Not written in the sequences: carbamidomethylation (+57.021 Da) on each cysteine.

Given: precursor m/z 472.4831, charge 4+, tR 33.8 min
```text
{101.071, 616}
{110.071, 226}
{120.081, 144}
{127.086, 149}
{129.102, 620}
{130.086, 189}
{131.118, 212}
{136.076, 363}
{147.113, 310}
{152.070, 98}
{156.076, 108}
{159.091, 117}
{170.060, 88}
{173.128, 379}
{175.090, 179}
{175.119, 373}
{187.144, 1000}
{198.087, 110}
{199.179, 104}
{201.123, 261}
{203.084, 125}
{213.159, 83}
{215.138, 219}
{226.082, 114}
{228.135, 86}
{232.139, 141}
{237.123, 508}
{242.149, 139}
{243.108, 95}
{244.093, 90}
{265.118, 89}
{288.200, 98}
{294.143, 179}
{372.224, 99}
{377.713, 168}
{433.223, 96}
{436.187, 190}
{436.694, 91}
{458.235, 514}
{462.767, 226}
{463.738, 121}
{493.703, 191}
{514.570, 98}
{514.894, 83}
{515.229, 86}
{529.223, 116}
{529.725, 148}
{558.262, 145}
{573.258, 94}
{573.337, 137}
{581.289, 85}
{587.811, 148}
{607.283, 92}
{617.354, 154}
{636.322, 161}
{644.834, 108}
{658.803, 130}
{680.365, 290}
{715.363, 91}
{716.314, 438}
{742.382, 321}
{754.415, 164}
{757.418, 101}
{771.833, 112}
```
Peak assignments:
* 101.07 = imm Q
* 175.12 = y1
* 187.14 = a2
* 215.14 = b2
* 232.14 = y2
* 244.09 = int(DGA)
* 458.24 = y4
* 558.26 = y15+++
* 573.26 = y5
* 658.80 = y12++
* 716.31 = y13++
* 771.83 = y14-NH3++
Putative IDs:
1. TLLQDGADKDEKDPEGR (confidence 90%)
Modifications: none
Elemental formula: C77H127N23O32
Calculated mass: 1885.9017 Da
Bonds covered: 7 of 16
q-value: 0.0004
Protein match: Uncharacterized protein (AXG93_2767s1050, A0A176VXI4)
Residues: 240-256
Measured neutral mass: 1885.903 Da

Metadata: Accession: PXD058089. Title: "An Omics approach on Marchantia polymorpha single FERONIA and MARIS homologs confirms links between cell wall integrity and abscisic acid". In terms of species, the sample is from Marchantia polymorpha. The sample: run type: fraction series; material: thallus with rhizoids; pooled conditions: Tak-1, Tak-2, Mpfer-1, Mpmri-1; extract: strong cation exchange fractionation; fraction: SCX fraction 8. Proteins were cut into peptides with trypsin. Precursors were fragmented using HCD; instrument: Q Exactive Plus.